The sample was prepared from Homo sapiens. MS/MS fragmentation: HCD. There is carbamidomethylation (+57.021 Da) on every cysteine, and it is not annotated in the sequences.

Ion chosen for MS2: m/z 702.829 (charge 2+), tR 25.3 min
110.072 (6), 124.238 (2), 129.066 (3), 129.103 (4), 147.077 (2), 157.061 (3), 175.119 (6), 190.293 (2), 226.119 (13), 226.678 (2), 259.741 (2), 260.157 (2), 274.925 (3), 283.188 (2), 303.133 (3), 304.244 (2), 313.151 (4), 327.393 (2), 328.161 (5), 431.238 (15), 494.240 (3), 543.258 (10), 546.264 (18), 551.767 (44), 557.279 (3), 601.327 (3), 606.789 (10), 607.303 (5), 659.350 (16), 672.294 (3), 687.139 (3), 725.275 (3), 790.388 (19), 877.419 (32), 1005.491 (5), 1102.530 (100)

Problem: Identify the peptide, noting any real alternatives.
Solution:
1. SSQPQSMLDQQR | 0.99

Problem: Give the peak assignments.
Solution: 175.119 y1 +R; 431.238 y3 +QQ; 546.264 y4 +D; 659.350 y5 +L; 790.388 y6 +M; 877.419 y7 +S; 1005.491 y8 +Q; 1102.530 y9 +P; 551.767 y9++; 303.133 b3 +SSQ; 494.240 y8-H2O++; 543.258 y9-NH3++; 606.789 y10-H2O++; 157.061 b2-H2O; 147.077 a2; 226.119 internal QP; 313.151 internal SQP; 557.279 internal PQSML

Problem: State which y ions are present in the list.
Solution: y1, y3, y4, y5, y6, y7, y8 and y9.

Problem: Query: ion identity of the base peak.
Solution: m/z 1102.530 is assigned as y9, that is, the last 9 residues (PQSMLDQQR), charge 1+.

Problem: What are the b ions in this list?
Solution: b3.